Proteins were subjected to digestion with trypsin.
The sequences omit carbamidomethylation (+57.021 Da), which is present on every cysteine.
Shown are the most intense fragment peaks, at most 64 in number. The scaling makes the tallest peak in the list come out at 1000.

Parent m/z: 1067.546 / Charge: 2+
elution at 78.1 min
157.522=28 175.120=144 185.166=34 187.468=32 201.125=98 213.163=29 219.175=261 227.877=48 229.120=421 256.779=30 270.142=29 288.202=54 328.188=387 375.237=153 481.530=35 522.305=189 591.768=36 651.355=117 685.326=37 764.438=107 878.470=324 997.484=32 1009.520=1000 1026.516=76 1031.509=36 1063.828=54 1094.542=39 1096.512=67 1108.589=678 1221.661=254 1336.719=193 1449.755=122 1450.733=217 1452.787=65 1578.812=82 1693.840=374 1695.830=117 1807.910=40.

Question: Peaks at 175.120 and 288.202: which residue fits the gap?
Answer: Subtraction gives 113.082, which matches the residue mass of leucine or isoleucine (L/I) (113.084).

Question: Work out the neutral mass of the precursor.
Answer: (m/z − 1.00728) × 2 = 2133.077 Da.

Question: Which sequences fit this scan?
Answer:
1) VEVLDENNLVMNLEFSIR - 0.99

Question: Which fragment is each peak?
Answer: {"y8": 1009.520, "y9": 1108.589, "b2": 229.120, "b3": 328.188, "y14": 1693.840, "y7": 878.470, "y10": 1221.661, "y4": 522.305, "y3": 375.237, "y1": 175.120, "y12": 1449.755, "y5": 651.355, "y6": 764.438, "a2": 201.125, "y13": 1578.812, "b9": 1026.516, "y2": 288.202}

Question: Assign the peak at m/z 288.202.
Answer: The identity of the m/z 288.202 peak is y2: the last 2 residues (IR), charge 1+.

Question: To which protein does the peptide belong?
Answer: Secreted phosphoprotein 24 (SPP2, Q13103), residues 71 to 88.